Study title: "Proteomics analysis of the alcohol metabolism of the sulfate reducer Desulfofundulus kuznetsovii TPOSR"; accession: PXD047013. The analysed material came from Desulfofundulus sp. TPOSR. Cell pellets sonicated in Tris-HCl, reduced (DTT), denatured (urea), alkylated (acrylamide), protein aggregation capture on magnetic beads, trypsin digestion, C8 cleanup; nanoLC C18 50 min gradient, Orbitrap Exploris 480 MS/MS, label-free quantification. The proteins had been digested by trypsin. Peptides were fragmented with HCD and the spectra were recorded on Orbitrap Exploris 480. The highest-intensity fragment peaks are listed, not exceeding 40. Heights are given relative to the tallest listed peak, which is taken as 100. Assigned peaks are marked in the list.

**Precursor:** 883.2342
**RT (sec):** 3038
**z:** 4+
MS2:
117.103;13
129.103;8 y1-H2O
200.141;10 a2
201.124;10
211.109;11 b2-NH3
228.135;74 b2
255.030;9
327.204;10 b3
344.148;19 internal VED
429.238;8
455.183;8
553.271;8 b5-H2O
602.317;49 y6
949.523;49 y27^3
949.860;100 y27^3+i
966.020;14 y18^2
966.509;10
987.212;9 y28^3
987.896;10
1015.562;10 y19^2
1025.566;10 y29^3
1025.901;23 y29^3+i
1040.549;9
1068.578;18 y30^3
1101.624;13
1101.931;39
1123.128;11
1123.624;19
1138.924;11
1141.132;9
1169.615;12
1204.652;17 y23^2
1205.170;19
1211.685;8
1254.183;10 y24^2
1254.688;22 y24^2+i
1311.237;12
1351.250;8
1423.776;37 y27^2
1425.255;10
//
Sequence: VQVEDIPEIVAGHLVGGQVVERLLYVDPATGEK [90%]
Mods: none | Monoisotopic mass: 3528.8828 Da | Matched intensity: 67% | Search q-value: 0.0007 | Source protein: NADH-quinone oxidoreductase subunit F (SAMN02745219_03254, A0A1M6LVU7) | Residues: 123-155 | Measured neutral mass: 3528.908 Da